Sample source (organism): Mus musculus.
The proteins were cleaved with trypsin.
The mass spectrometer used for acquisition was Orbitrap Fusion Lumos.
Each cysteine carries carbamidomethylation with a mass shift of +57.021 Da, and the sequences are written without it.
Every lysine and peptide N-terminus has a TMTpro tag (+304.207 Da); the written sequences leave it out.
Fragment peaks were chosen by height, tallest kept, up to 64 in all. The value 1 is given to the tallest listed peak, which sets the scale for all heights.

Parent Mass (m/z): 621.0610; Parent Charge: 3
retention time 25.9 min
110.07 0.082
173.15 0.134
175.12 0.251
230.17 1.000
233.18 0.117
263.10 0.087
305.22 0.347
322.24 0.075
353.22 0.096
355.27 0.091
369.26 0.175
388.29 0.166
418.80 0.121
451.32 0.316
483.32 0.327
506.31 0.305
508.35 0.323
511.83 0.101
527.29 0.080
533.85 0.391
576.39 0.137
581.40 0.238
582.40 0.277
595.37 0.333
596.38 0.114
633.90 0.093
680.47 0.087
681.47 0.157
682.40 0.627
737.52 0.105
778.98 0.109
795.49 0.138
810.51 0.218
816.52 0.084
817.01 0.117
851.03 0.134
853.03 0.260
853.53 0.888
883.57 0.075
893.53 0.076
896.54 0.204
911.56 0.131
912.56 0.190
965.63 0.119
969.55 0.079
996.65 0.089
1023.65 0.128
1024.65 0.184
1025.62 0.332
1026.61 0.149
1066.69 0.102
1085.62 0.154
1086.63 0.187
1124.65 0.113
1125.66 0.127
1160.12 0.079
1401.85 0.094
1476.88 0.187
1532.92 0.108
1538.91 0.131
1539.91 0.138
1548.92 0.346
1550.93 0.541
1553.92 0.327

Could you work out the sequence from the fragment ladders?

The 3+ precursor at m/z 621.0610 corresponds to a neutral mass of 1860.161 Da.

y ladder (C-terminus first), start = water + proton (19.018):
y1 451.32: +432.30 = K(+304.21)
y2 508.35: +57.03 = G
y3 595.37: +87.02 = S
y4 682.40: +87.03 = S
y5 795.49: +113.09 = L/I
y6 896.54: +101.05 = T
y8 1124.65: +228.11 = a gap, perhaps D + L/I, or E + V, or M + P
Last y -> MH+ (whole peptide): 736.52 = K(+304.21) with the terminal +304.21

b series | from N-terminus | start H+ (1.007):
b1 737.52: +736.51 = K(+304.21) with the terminal +304.21
b3 965.63: +228.11 = a gap, perhaps D + L/I, or E + V, or M + P
b4 1066.69: +101.06 = T

Together the steps give K<228.11>TLSSGK, with each open stretch written as its mass. Mass does not tell L from I, so L stands for either.

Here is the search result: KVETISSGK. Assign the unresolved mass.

- VE: calculated 228.111, observed 228.11
Calculated mass 1860.150 Da; observed 1860.161 Da.

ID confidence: secure
Labelled peaks: 451.32 y1 +K, 508.35 y2 +G, 595.37 y3 +S, 682.40 y4 +S, 795.49 y5 +I, 896.54 y6 +T, 1124.65 y8 +VE, 737.52 b1 +K, 369.26 b1++, 418.80 b2++ +V, 965.63 b3 +E, 483.32 b3++, 1066.69 b4 +T, 533.85 b4++, 633.90 b6++ +IS, 305.22 intact tag, 1125.66 y8 isotope